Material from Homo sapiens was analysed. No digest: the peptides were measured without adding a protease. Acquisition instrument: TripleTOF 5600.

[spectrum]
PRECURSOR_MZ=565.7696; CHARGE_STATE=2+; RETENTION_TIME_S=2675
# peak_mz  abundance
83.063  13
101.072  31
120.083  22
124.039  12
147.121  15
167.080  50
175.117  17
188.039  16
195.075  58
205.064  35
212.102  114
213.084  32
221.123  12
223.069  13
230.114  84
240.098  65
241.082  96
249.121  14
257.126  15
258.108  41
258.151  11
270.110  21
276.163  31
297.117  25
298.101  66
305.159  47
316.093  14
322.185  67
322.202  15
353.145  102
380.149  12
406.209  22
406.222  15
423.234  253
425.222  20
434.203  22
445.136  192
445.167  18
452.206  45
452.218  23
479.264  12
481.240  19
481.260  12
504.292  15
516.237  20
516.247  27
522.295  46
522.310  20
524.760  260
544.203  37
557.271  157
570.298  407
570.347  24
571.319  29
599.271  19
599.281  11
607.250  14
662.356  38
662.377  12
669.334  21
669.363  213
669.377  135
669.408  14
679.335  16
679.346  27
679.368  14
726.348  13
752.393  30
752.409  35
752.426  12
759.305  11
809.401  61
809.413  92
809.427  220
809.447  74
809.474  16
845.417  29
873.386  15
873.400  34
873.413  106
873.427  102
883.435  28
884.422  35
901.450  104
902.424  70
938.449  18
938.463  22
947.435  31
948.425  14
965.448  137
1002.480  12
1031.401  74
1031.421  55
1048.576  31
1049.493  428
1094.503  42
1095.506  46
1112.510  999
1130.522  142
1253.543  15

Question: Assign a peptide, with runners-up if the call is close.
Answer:
1. QEGM(ox)VFTRF [confident, 99%]

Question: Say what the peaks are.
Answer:
  101.072 a1
  120.083 Imm-F
  230.114 a2
  240.098 b2-H2O
  241.082 b2-NH3
  258.108 b2
  297.117 b3-H2O
  298.101 b3-NH3
  305.159 y2-NH3
  322.185 y2
  406.209 y3-NH3
  423.234 y3
  445.136 b4-NH3
  504.292 int(VFTR)
  544.203 b5-NH3
  570.298 y4
  669.377 y5
  752.409 y6-CH4SO
  809.427 y7-CH4SO
  873.427 y7
  901.450 b8-CH4SO
  938.463 y8-CH4SO
  947.435 b8-H2O
  948.425 b8-NH3
  965.448 b8
  1002.480 y8
  1130.522 prec

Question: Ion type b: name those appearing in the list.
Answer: b2 and b8.

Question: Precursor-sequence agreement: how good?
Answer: Calc. m/z 565.7686, error +1.8 ppm.

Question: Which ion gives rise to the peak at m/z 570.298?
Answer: m/z 570.298 is y4: the last 4 residues (FTRF), charge 1+.

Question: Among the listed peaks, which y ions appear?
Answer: y2, y3, y4, y5, y7 and y8.